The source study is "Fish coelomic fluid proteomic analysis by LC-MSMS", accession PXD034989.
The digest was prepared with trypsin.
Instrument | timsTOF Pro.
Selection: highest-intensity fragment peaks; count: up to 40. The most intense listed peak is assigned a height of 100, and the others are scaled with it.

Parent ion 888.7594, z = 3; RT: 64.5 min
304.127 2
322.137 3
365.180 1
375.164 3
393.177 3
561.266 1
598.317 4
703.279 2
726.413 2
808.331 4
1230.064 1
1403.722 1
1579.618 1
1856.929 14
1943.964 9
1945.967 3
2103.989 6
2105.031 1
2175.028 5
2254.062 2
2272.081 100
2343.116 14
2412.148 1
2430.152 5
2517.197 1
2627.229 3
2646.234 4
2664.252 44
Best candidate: FSSAPAC[Carbamidomethyl]SPPC[Carbamidomethyl]VSWYLQKPGEAPK, 90%
Error: +1.9 ppm; Matched intensity: 95%; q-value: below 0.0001; From protein: Ig-like domain-containing protein (A0A8C1QYU3); Position in protein: 36-59
Fragment annotation:
304.13 b3-H2O
322.14 b3
365.18 a4
375.16 b4-H2O
393.18 b4
561.27 b6
598.32 y6
703.28 b7-H2O
726.41 y7
808.33 b8
1403.72 y12
1856.93 y16
1943.96 y17
2103.99 y18
2175.03 y19
2254.06 y20-H2O
2272.08 y20
2343.12 y21
2412.15 y22-H2O
2430.15 y22
2517.20 y23
2664.25 precursor